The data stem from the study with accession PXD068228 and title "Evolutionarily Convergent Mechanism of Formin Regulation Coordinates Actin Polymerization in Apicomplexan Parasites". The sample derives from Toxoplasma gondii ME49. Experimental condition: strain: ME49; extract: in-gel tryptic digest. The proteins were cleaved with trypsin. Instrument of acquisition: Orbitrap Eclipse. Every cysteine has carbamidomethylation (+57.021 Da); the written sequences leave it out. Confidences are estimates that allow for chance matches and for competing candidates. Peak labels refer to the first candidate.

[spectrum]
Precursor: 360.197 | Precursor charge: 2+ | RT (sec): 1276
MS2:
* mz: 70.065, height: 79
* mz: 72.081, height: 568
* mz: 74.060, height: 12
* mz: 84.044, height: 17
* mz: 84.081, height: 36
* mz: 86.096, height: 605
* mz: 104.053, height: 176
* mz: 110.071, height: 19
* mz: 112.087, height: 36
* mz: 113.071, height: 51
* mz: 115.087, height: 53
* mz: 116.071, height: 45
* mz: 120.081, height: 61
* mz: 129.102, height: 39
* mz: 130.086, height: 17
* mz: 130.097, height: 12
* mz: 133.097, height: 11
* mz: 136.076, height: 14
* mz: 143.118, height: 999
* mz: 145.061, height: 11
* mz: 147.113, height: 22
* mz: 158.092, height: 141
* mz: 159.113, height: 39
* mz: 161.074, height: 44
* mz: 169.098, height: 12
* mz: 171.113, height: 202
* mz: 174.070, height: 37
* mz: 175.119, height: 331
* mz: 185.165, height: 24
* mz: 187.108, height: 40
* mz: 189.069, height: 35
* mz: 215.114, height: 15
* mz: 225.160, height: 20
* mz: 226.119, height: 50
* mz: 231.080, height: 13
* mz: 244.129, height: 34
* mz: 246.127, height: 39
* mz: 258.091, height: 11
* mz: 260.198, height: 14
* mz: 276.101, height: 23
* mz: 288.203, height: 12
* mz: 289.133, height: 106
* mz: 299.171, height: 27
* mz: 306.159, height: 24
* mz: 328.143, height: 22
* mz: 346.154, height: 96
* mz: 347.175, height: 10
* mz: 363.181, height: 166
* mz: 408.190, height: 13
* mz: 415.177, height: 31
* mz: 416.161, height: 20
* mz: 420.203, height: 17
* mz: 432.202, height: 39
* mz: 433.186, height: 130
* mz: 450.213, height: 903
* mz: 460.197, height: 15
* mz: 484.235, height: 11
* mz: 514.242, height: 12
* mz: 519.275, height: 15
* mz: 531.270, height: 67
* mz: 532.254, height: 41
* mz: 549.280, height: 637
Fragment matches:
72.081	imm. V
86.096	imm. L/I
104.053	imm. M
112.087	imm. R-17
143.118	a2
145.061	int(SG)
158.092	y1-17
159.113	int(VS-28)
161.074	int(GM-28)
169.098	int(VS-18)
171.113	b2
175.119	y1
187.108	int(VS)
189.069	int(GM)
226.119	int(VSG-18)
244.129	int(VSG)
258.091	int(SGM-18)
276.101	int(SGM)
289.133	y2-17
306.159	y2
346.154	y3-17
363.181	y3
432.202	y4-18
433.186	y4-17
450.213	y4
531.270	y5-18
532.254	y5-17
549.280	y5
Best hit: GLVSGMR
Estimated probability: 0.99
Other contenders: none
Matched intensity: 87%
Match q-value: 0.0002
Species: Toxoplasma gondii
Neutral mass: 718.379 Da
Residues whose order the peaks leave open: G1-L2